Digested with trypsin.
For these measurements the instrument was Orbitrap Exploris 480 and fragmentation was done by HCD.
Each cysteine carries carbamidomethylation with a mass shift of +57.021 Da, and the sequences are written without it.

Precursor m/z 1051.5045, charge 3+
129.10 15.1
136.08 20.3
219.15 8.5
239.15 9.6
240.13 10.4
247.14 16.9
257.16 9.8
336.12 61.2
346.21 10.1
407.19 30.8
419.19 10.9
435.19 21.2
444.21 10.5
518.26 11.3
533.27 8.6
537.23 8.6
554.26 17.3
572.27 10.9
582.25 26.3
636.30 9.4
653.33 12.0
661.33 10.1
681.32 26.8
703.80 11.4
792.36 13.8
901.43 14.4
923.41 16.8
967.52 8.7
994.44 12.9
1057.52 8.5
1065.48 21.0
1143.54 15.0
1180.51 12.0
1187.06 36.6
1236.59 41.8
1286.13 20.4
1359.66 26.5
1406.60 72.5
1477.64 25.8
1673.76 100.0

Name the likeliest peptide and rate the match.
YGDVFVVSGDLAQKPVAPEDAAMMQSAEAR (almost certain)

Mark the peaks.
* 136.08 = immonium Y
* 219.15 = VF-CO internal
* 247.14 = VF internal
* 257.16 = QK internal
* 336.12 = b3
* 346.21 = VFV internal
* 407.19 = a4
* 419.19 = GDVF internal
* 435.19 = b4
* 533.27 = y5
* 554.26 = a5
* 582.25 = b5
* 653.33 = a6
* 661.33 = y6
* 681.32 = b6
* 703.80 = y13(2+)
* 792.36 = y7
* 901.43 = y17(2+)
* 923.41 = y8
* 994.44 = y9
* 1057.52 = y20(2+)
* 1065.48 = y10
* 1143.54 = y22(2+)
* 1180.51 = y11
* 1187.06 = y23(2+)
* 1236.59 = y24(2+)
* 1286.13 = y25(2+)
* 1359.66 = y26(2+)
* 1406.60 = y13
* 1477.64 = y14
* 1673.76 = y16

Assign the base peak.
Assignment for m/z 1673.76: y16, i.e. the last 16 residues (PVAPEDAAMMQSAEAR), charge 1+.